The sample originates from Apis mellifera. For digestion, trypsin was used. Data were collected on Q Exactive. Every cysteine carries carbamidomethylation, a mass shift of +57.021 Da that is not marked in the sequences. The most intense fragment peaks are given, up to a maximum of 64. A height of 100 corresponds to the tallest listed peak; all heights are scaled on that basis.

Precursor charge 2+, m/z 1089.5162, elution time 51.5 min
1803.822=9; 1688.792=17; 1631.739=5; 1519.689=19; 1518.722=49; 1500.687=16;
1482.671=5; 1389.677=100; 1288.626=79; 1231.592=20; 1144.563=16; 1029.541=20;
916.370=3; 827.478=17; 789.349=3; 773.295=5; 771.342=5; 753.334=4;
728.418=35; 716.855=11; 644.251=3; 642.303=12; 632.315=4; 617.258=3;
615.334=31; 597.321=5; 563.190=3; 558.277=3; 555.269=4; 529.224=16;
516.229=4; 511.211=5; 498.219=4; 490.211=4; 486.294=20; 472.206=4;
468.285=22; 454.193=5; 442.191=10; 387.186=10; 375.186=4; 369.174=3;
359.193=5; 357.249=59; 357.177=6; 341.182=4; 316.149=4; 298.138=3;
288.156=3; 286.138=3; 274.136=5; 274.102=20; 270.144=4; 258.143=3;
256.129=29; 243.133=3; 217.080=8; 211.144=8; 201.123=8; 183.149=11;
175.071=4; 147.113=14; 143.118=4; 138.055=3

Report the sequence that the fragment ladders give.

The precursor's neutral mass is 2177.018 Da, given m/z 1089.5162 and charge 2+.

The y series is read from the C-terminus and starts from water plus a proton (19.018):
y1 147.113: +128.095 = K
y3 357.249: +210.136 = tentatively L/I + P, order unknown
y4 486.294: +129.045 = E
y5 615.334: +129.040 = E
y6 728.418: +113.084 = L/I
y7 827.478: +99.060 = V
y9 1029.541: +202.063 = tentatively A + M, or D + S, order unknown
y10 1144.563: +115.022 = D
y11 1231.592: +87.029 = S
y12 1288.626: +57.034 = G
y13 1389.677: +101.051 = T
y14 1518.722: +129.045 = E
From the last y ion to the intact peptide (MH+): 659.30 = a gap, left open

From the N-terminus, the b series, with one proton (1.007) as its origin:
b2 175.071: +174.064 = perhaps S + S
b3 274.136: +99.065 = V
b4 375.186: +101.050 = T
b5 490.211: +115.025 = D
b? 789.349: +299.138 = a gap, left open

Joining the ladders at b 490.211 and y 1518.722: 170.10 = tentatively A + V, or G + L/I, order unknown

From these steps alone: <gap 174.064>VTD<gap 170.10>ETGSD<gap 202.063>VLEE<gap 210.136>K. Leu and Ile weigh the same, so both are written L.

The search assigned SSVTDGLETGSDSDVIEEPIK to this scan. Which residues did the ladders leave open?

- SS: calculated 174.064, observed 174.064
- GL: calculated 170.106, observed 170.10
- SD: calculated 202.059, observed 202.063
- PI: calculated 210.137, observed 210.136
Its calculated mass is 2177.022 Da, and the precursor gives 2177.018.

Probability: 0.99
Marked peaks: 147.113 y1, 175.071 b2, 183.149 int(PI-CO), 201.123 int(VT), 211.144 int(PI), 217.080 int(TD), 243.133 int(LE), 256.129 b3-H2O, 270.144 int(SVT-H2O), 274.102 int(TDG), 274.136 b3, 286.138 int(DGL), 288.156 int(SVT), 298.138 int(VTD-H2O), 316.149 int(VTD), 357.177 b4-H2O, 357.249 y3, 375.186 b4, 387.186 int(TDGL), 468.285 y4-H2O, 472.206 b5-H2O, 486.294 y4, 490.211 b5, 529.224 b6-H2O, 597.321 y5-H2O, 615.334 y5, 642.303 b7-H2O, 728.418 y6, 771.342 b8-H2O, 789.349 b8, 827.478 y7, 1029.541 y9, 1144.563 y10, 1231.592 y11, 1288.626 y12, 1389.677 y13, 1500.687 y14-H2O, 1518.722 y14, 1688.792 y16, 1803.822 y17